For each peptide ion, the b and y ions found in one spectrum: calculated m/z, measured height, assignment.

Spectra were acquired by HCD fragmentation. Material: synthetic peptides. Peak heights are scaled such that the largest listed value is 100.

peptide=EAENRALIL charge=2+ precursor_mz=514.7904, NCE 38
BEGIN PEAKS
m_z=132.102, intensity=100, id=y1
m_z=201.087, intensity=17, id=b2
m_z=245.186, intensity=34, id=y2
m_z=600.274, intensity=18, id=b5
m_z=671.311, intensity=40, id=b6
m_z=699.451, intensity=19, id=y6
m_z=784.395, intensity=77, id=b7
m_z=828.494, intensity=23, id=y7
m_z=897.479, intensity=14, id=b8
END PEAKS

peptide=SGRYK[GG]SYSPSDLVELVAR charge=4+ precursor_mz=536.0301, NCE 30
BEGIN PEAKS
m_z=173.116, intensity=2, id=y3^2
m_z=175.119, intensity=11, id=y1
m_z=229.658, intensity=3, id=y4^2
m_z=246.156, intensity=22, id=y2
m_z=301.162, intensity=2, id=b3
m_z=343.713, intensity=3, id=y6^2
m_z=345.224, intensity=36, id=y3
m_z=448.206, intensity=3, id=b11^3
m_z=458.309, intensity=45, id=y4
m_z=522.249, intensity=5, id=b8^2
m_z=570.775, intensity=4, id=b9^2
m_z=587.351, intensity=100, id=y5
m_z=593.327, intensity=2, id=y11^2
m_z=614.291, intensity=4, id=b10^2
m_z=671.805, intensity=61, id=b11^2
m_z=686.420, intensity=16, id=y6
m_z=706.363, intensity=9, id=b5
m_z=728.347, intensity=63, id=b12^2
m_z=777.881, intensity=12, id=b13^2
m_z=793.395, intensity=5, id=b6
m_z=842.402, intensity=6, id=b14^2
m_z=956.458, intensity=8, id=b7
m_z=1043.490, intensity=18, id=b8
END PEAKS

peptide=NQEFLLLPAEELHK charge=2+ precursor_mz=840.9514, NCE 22
BEGIN PEAKS
m_z=147.113, intensity=1, id=y1
m_z=243.109, intensity=27, id=b2
m_z=372.151, intensity=16, id=b3
m_z=519.220, intensity=16, id=b4
m_z=632.304, intensity=15, id=b5
m_z=719.901, intensity=3, id=y12^2
m_z=745.388, intensity=28, id=b6
m_z=823.431, intensity=100, id=y7
m_z=858.472, intensity=19, id=b7
m_z=936.515, intensity=40, id=y8
m_z=1049.599, intensity=37, id=y9
m_z=1162.683, intensity=25, id=y10
m_z=1309.751, intensity=18, id=y11
m_z=1438.794, intensity=18, id=y12
END PEAKS